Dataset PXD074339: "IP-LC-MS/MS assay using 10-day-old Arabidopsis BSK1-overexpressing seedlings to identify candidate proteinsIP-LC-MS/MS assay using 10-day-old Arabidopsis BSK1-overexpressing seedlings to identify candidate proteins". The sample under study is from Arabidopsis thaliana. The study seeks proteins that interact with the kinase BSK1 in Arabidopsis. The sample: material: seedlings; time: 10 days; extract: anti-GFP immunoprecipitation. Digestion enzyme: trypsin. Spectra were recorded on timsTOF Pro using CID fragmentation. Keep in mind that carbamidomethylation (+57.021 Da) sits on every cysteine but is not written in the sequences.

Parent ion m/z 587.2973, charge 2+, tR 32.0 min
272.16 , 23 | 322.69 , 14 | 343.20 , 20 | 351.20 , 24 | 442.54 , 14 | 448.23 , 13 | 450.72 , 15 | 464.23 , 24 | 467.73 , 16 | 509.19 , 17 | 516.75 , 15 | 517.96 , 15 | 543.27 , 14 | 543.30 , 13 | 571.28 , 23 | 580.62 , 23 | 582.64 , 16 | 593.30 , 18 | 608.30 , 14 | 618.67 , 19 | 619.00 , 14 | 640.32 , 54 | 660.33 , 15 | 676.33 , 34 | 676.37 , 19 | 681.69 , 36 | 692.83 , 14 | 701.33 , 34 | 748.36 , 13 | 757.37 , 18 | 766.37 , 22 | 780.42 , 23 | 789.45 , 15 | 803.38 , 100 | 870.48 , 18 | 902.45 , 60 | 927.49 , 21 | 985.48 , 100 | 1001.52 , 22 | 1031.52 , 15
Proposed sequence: TAVVYALANHD (confidence 99%)
Modifications: none
Precursor mass error: -2.2 ppm
Explained intensity: 28%
Cleavages seen: 5 of 10
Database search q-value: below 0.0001
Residues the ladder does not order: T1-A2, A6-A8, N9-D11
Assignments: 640.32 is y6, 803.38 is y7, 902.45 is y8, 1001.52 is y9, 272.16 is b3, 789.45 is b8